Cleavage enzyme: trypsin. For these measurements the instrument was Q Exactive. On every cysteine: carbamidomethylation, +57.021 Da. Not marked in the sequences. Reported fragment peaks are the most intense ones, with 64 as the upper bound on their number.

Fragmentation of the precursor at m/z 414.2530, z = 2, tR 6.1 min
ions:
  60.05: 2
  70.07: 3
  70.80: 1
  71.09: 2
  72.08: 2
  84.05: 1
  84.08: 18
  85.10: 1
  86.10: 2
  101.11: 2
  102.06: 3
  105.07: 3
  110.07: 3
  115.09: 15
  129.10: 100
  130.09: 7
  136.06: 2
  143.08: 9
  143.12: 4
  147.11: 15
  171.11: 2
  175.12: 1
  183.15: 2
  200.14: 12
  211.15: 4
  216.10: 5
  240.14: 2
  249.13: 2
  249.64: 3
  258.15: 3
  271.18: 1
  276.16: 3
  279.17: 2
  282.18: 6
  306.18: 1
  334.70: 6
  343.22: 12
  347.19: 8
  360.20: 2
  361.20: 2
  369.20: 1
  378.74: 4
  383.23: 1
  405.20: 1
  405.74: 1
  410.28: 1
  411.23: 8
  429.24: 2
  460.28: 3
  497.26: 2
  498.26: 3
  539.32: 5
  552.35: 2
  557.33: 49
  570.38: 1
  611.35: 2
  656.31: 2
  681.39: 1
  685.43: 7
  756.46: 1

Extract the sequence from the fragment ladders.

The precursor ion (m/z 414.2530, charge 2+) has a neutral mass of 826.491 Da.

y ladder from the C-terminus, baseline water + proton = 19.018:
y1 147.11: +128.09 = K
y2 276.16: +129.05 = E
y3 347.19: +71.03 = A
y4 460.28: +113.09 = L/I
y5 557.33: +97.05 = P
y6 685.43: +128.10 = K
y7 756.46: +71.03 = A
Difference between MH+ and the last y ion: 71.04 = A

The b series is read from the N-terminus and starts from a proton (1.007):
b2 143.08: +142.07 = tentatively A + A
b3 271.18: +128.10 = K
b? 552.35: +281.17 = an open gap
b? 681.39: +129.04 = E
Remaining mass between the last b ion and MH+ - H2O: 128.10 = K

AAKPLAEK matches; calculated mass 826.491 Da. The masses do not tell L from I, so that choice is not read from the ladders.

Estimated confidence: 0.99
Fragment ions: 129.10 y1-H2O+ | 557.33 y5+ | 84.08 immonium K-NH3 | 147.11 y1+ | 115.09 a2+ | 343.22 y6++ | 200.14 int(AK) | 143.08 b2+ | 411.23 int(PLAE) | 347.19 y3+ | 685.43 y6+ | 130.09 y1-NH3+ | 334.70 y6-NH3++ | 282.18 int(PLA) | 539.32 y5-H2O+ | 378.74 y7++ | 211.15 int(PL) | 276.16 y2+ | 258.15 y2-H2O+ | 102.06 immonium E | 460.28 y4+ | 70.07 immonium P | 183.15 int(PL-CO) | 86.10 immonium L/I | 279.17 y5++ | 552.35 b6+ | 101.11 immonium K | 756.46 y7+ | 84.05 immonium E-H2O | 681.39 b7+ | 271.18 b3+ | 405.74 precursor-NH3++ | 410.28 int(AKPL)